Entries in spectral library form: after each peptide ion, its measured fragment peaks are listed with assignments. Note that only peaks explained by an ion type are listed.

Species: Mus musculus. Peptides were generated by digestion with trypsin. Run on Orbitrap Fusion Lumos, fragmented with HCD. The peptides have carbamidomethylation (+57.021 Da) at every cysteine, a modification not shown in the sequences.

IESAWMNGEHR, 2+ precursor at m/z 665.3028
159.092 <217> immonium W
175.119 <303> y(1)
215.139 <903> a(2)
243.134 <768> b(2)
270.109 <62> ESA-H2O internal
288.117 <71> ESA internal
312.152 <119> b(3)-H2O
312.181 <142> y(2)
330.167 <209> b(3)
345.156 <87> SAW internal
383.193 <130> b(4)-H2O
401.202 <78> b(4)
465.204 <186> y(7) 2+
498.236 <202> y(4)
500.724 <103> y(8) 2+
544.244 <197> y(9) 2+
599.758 <69> y(10)-H2O 2+
608.764 <91> y(10) 2+
612.284 <495> y(5)
656.299 <163> p-H2O 2+
726.296 <57> y(6)-NH3
743.325 <850> y(6)
929.406 <758> y(7)
1000.449 <261> y(8)
1070.436 <116> y(9)-NH3
1087.473 <999> y(9)
1216.504 <221> y(10)
Probability correct: 99%

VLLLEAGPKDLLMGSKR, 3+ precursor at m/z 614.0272
175.118 <474> y(1)
185.165 <518> a(2)
213.159 <309> b(2)
326.246 <109> b(3)
447.272 <126> y(4)
578.314 <175> y(5)
601.351 <116> y(11) 2+
636.869 <236> y(12) 2+
701.377 <307> y(13) 2+
757.925 <574> y(14) 2+
814.463 <892> y(15) 2+
814.963 <999> y(15) 2+ iso1
871.017 <271> y(16) 2+
Probability correct: 99%

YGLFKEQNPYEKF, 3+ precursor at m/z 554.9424
120.081 <141> immonium F
136.076 <999> immonium Y
193.098 <50> a(2)
221.092 <116> b(2)
294.179 <74> y(2)
342.174 <74> y(5) 2+
423.220 <57> y(3)
518.262 <59> PYEK internal
665.333 <50> y(10) 2+
683.335 <152> y(5)
721.861 <58> y(11) 2+
750.386 <125> y(12) 2+
866.434 <98> b(7)
980.497 <52> b(8)
1054.479 <73> y(8)
Probability correct: 99%